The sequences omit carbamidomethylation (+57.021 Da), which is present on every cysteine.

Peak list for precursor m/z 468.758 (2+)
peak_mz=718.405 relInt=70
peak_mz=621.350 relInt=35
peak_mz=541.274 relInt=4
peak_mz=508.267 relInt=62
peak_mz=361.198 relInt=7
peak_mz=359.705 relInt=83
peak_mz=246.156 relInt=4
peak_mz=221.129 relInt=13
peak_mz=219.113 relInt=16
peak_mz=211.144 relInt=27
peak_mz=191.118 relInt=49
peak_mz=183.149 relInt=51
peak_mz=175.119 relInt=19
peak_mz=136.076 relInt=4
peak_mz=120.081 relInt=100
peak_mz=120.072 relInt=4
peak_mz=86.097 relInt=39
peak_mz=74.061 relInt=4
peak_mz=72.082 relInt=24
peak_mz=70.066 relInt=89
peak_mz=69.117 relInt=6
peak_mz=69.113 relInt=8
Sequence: FAPLFWR [99%]
Modified residues: none
Formula: C49H65N11O8
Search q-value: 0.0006
Observed mass: 935.501 Da
Stretches of unproven order: F1-A2
Matched peaks: 70.07 -> P immonium | 86.10 -> L/I immonium | 120.08 -> F immonium | 175.12 -> y1 | 183.15 -> PL-CO internal | 191.12 -> a2 | 211.14 -> PL internal | 219.11 -> b2 | 359.71 -> y5²⁺ | 361.20 -> y2 | 508.27 -> y3 | 621.35 -> y4 | 718.41 -> y5

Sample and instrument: The specimen is from Methylocystis hydrogenophila. Conditions of this sample: strain: SC2; material: cells. Protease: trypsin. Tandem mass spectra were obtained on Q Exactive.